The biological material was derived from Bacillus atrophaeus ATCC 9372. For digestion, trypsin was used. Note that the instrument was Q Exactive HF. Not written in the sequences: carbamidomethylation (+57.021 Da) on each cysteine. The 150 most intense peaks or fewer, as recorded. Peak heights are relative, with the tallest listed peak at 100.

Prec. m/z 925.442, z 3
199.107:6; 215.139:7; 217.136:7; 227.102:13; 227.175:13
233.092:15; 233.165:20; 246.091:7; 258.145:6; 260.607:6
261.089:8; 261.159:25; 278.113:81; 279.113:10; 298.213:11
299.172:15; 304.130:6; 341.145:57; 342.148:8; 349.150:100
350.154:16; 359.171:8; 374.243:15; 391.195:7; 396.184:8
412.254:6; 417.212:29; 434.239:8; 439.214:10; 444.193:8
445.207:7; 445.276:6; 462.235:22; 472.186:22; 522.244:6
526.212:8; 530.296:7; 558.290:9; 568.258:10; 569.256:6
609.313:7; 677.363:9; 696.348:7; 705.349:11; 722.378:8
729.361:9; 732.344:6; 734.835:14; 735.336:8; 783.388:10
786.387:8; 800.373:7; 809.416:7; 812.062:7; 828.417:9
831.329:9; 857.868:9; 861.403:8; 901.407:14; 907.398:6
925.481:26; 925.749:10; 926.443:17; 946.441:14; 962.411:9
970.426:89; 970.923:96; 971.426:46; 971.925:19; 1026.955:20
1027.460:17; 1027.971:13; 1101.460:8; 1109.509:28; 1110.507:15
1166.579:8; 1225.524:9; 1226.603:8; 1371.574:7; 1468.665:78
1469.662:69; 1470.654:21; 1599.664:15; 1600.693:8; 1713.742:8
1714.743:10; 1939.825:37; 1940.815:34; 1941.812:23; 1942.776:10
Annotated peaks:
internal PE-CO 199.107
internal PE 227.102
internal IL 227.175
internal LF-CO 233.165
internal NM 246.091
y2-H2O 258.145
b2-NH3 261.089
internal LF 261.159
b2 278.113
internal AIL 298.213
internal NAI 299.172
internal PEN 341.145
internal PEN isotope 342.148
b3 349.150
b3 isotope 350.154
internal ILF 374.243
internal NAIL 412.254
a4 434.239
y3 439.214
b4-NH3 445.207
internal AILF 445.276
b4 462.235
internal PENM 472.186
b5-NH3 558.290
y4 568.258
y5 696.348
b6-NH3 705.349
b6 722.378
y11^2 734.835
y11^2 isotope 735.336
y6 783.388
y7 946.441
y15^2 970.426
y15^2 isotope 970.923
y15^2 2nd isotope 971.426
y15^2 3rd isotope 971.925
y16^2 1026.955
y16^2 isotope 1027.460
y8 1109.509
y8 isotope 1110.507
y11 1468.665
y11 isotope 1469.662
y11 2nd isotope 1470.654
y13 1713.742
y13 isotope 1714.743
y15 1939.825
y15 isotope 1940.815
y15 2nd isotope 1941.812
Putative peptide: YNAILFIPENMPFDYYSKEYEK 0.99
Mods: none
Elemental formula: C132H184N26O38S
Explained intensity: 75%
Bond coverage: 13 of 21
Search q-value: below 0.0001
From protein: Chaperone protein HtpG (htpG, A0ABN3ZK14)
Residues: 279-300
Neutral mass: 2773.304 Da